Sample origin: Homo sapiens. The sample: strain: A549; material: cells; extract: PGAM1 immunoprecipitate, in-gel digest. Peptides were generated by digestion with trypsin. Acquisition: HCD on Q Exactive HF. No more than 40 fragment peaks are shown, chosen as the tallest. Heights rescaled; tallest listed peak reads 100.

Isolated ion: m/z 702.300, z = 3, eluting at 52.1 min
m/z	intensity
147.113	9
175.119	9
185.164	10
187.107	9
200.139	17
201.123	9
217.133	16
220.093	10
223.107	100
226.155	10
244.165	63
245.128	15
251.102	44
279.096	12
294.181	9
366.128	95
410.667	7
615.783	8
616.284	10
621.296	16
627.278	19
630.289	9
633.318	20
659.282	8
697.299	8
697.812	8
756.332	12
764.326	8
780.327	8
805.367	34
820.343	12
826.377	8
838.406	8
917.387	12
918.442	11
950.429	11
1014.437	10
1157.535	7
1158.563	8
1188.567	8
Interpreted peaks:
y_2	220.093
y_5	627.278
y_6	764.326
b_2	251.102
b_3	366.128
a_2	223.107
int VPP	294.181
Candidates, best first:
* SYDVPPPPM[Oxidation]EPDHPFYSN: 0.45
* SYDVPPPPMEPDH[Oxidation]PFYSN: 0.10
* another sequence or form: 0.45
The fragments leave the site open.
Observed mass: 2103.878 Da